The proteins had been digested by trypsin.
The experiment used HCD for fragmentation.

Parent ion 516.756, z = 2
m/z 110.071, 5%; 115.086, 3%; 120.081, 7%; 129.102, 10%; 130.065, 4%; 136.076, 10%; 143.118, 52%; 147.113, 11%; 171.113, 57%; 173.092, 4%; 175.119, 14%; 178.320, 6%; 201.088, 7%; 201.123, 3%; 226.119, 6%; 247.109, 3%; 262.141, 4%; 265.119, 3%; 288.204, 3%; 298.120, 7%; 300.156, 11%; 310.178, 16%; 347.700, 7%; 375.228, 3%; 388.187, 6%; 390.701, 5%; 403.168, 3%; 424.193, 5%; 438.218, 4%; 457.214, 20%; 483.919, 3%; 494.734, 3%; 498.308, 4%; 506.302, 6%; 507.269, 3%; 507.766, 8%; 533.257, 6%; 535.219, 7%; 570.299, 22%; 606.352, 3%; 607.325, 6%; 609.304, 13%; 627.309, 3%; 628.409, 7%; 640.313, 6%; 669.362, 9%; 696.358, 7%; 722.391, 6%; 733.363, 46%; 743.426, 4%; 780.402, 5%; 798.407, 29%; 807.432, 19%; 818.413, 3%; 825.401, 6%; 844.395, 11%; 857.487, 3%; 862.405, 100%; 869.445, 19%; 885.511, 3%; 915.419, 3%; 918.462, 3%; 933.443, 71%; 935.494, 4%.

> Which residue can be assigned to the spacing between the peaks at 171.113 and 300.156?
Measured gap 129.043 versus residue mass 129.043: a match to glutamate (E).

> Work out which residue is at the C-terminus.
Lysine, symbol K.

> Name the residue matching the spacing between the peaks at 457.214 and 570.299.
That is a gap of 113.085, so it matches leucine or isoleucine (L/I) (residue mass 113.084).

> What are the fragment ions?
862.41 (y6); 933.44 (y7); 171.11 (b2); 143.12 (a2); 733.36 (y5); 798.41 (y6-CH4SO); 570.30 (y4); 457.21 (y3); 869.45 (y7-CH4SO); 310.18 (y2); 300.16 (b3); 844.40 (y6-H2O); 147.11 (y1); 129.10 (y1-H2O); 136.08 (imm Y); 669.36 (y5-CH4SO); 201.09 (AE internal); 506.30 (y4-CH4SO); 424.19 (YLM[Oxidation] internal); 173.09 (AE-CO internal)

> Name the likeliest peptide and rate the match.
VAEYLM[Oxidation]YK
Conf.: 99%

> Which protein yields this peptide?
Elongin-C (Rt10032_c12g4684, A0A511KJV5, Rhodotorula toruloides), residues 60 to 67; the same sequence is also encoded elsewhere (other genes: 1).

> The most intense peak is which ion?
The peak at m/z 862.405 is y6: the last 6 residues (EYLMYK), charge 1+.

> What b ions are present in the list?
b2 and b3.

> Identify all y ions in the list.
y1, y2, y3, y4, y5, y6 and y7.